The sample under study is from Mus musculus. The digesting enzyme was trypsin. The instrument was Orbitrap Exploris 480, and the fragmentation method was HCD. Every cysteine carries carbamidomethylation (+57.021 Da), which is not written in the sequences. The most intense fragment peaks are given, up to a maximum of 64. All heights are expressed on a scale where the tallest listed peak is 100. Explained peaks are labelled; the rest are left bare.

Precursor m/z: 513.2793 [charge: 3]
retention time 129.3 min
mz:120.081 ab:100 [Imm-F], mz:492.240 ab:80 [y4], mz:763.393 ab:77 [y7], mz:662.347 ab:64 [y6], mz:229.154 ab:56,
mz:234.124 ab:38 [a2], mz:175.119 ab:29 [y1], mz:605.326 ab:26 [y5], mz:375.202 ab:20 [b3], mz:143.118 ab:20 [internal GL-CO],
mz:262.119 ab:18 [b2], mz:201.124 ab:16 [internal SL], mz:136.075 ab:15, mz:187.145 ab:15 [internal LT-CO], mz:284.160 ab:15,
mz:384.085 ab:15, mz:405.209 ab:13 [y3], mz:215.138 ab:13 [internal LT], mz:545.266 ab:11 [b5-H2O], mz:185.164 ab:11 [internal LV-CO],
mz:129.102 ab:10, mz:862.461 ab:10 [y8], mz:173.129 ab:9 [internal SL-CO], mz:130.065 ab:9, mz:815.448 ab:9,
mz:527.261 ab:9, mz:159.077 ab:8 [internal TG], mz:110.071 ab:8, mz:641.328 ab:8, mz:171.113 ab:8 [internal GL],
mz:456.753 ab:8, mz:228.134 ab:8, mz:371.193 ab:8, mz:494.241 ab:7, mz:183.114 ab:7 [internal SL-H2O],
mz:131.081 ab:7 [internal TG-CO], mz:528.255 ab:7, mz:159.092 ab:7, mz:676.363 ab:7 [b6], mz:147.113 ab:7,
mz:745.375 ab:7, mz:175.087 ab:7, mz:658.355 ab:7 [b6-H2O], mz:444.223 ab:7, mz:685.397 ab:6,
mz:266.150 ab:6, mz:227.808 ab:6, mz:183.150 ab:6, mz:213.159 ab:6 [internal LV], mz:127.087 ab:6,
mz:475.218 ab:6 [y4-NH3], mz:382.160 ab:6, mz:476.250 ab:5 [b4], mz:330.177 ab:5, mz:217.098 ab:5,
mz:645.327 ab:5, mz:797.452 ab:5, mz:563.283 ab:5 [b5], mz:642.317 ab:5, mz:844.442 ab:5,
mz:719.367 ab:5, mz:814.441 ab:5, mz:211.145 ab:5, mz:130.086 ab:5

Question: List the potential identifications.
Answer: {"NFLTSLVTGLSTER": "confident"}

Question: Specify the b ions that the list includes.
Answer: b2, b3, b4, b5 and b6.

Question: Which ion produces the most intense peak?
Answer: The identity of the m/z 120.081 peak is Imm-F: the immonium ion of phenylalanine.

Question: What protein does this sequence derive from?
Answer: E3 ubiquitin-protein ligase listerin (Ltn1, Q6A009), residues 384 to 397.